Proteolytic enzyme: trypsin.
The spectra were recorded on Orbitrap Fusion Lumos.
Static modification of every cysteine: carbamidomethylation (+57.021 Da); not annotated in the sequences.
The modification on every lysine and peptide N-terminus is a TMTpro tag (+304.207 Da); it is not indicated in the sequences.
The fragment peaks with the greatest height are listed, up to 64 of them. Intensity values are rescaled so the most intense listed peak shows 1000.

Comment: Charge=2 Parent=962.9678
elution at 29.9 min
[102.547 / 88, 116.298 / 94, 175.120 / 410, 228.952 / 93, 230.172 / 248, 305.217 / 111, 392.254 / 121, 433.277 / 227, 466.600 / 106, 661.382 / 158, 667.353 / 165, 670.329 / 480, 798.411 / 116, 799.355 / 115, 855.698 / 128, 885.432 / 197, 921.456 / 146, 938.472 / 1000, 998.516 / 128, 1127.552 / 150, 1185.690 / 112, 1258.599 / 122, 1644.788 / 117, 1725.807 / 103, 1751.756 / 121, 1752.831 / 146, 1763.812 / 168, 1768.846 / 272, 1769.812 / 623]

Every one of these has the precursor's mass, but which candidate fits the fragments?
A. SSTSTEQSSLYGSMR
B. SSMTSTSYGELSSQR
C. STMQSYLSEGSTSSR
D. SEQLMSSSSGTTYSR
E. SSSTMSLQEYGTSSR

E, sequence SSSTMSLQEYGTSSR.

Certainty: secure
Annotated peaks: 175.120 -> y1; 799.355 -> y7; 1127.552 -> y10; 392.254 -> b1; 667.353 -> b4; 798.411 -> b5; 885.432 -> b6; 998.516 -> b7; 305.217 -> cleaved tag